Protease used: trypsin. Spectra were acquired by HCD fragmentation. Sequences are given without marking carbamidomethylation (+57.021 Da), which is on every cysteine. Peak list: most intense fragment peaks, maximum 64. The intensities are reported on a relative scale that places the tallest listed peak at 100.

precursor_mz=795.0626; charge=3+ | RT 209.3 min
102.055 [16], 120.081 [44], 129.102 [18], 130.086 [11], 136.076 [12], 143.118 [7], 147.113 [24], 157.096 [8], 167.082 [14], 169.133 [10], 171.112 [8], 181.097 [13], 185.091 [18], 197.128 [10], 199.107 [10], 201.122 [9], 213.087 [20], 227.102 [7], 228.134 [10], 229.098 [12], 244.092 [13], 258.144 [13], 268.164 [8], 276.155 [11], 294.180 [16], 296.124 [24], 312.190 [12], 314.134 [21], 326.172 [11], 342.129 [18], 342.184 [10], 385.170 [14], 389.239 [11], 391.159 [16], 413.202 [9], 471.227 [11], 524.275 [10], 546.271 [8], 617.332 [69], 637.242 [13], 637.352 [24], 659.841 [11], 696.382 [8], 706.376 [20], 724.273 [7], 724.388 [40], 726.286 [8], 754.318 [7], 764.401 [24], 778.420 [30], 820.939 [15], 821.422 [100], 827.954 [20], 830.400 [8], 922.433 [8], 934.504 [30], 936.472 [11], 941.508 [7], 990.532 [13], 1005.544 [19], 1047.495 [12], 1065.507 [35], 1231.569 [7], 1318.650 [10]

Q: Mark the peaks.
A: 147.11 -> y1 +K; 276.16 -> y2 +E; 389.24 -> y3 +L; 617.33 -> y5 +PM; 764.40 -> y6 +F; 821.42 -> y7 +G; 934.50 -> y8 +L; 1005.54 -> y9 +A; 659.84 -> y12++ +PSE; 830.40 -> y15++ +PDE; 199.11 -> b2 +PT; 312.19 -> b3 +L; 524.28 -> b5 +PD; 637.35 -> b6 +L; 724.39 -> b7 +S; 936.47 -> b9 +PD; 1065.51 -> b10 +E; 129.10 -> y1-H2O; 130.09 -> y1-NH3; 258.14 -> y2-H2O; 181.10 -> b2-H2O; 294.18 -> b3-H2O; 706.38 -> b7-H2O; 1047.50 -> b10-H2O; 1231.57 -> b12-H2O; 171.11 -> a2; 157.10 -> internal-SP-CO; 167.08 -> internal-SP-H2O; 185.09 -> internal-SP; 201.12 -> internal-LS; 213.09 -> internal-PD; 227.10 -> internal-EP; 229.10 -> internal-PM; 296.12 -> internal-EPS-H2O; 314.13 -> internal-EPS; 326.17 -> internal-LPD; 342.13 -> internal-PDE; 342.18 -> internal-PML; 385.17 -> internal-PSEA; 413.20 -> internal-PDLS; 471.23 -> internal-PMLE; 102.06 -> imm. E; 120.08 -> imm. F

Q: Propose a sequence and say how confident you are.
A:
1) PTLPDLSPDEPSEALGFPMLEK - 0.99